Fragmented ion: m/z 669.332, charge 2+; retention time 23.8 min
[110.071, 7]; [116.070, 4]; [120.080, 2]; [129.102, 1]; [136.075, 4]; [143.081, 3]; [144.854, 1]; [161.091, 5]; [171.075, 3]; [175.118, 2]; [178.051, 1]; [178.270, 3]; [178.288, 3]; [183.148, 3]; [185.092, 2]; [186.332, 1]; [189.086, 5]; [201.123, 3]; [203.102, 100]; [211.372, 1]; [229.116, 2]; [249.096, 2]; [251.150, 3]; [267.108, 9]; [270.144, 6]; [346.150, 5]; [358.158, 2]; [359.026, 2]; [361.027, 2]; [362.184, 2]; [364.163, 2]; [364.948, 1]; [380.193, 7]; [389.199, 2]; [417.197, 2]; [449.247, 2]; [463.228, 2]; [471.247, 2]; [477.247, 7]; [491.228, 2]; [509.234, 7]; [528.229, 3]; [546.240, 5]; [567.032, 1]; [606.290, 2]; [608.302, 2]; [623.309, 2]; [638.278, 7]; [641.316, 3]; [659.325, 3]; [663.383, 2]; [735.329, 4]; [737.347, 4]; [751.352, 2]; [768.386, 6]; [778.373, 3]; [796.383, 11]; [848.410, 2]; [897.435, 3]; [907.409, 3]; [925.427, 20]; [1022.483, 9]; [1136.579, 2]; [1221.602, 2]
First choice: STVEELHEPIPS
Match probability: 99%
Modified residues: none
Explained intensity: 77%
Backbone bonds with an ion: 8 of 11
Measured neutral mass: 1336.649 Da
Labelled peaks: 203.102 -> y2, 189.086 -> b2, 417.197 -> b4, 546.240 -> b5, 659.325 -> b6, 796.383 -> b7, 925.427 -> b8, 1022.483 -> b9, 185.092 -> y2-H2O, 171.075 -> b2-H2O, 270.144 -> b3-H2O, 528.229 -> b5-H2O, 641.316 -> b6-H2O, 778.373 -> b7-H2O, 907.409 -> b8-H2O, 161.091 -> a2, 768.386 -> a7, 897.435 -> a8, 201.123 -> int(TV), 229.116 -> int(VE), 249.096 -> int(HE-H2O), 251.150 -> int(LH), 267.108 -> int(HE), 346.150 -> int(HEP-H2O), 358.158 -> int(VEE), 362.184 -> int(ELH-H2O), 364.163 -> int(HEP), 380.193 -> int(ELH), 471.247 -> int(VEEL), 477.247 -> int(LHEP), 509.234 -> int(EELH), 110.071 -> Imm-H

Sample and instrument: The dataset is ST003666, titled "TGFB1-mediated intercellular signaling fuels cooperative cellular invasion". Taxonomy: Homo sapiens. Sample details: material: conditioned medium; strain: leader subpopulation. The peptides result from digestion with trypsin. Run on Thermo Orbitrap Fusion Lumos Tribrid, fragmented with HCD.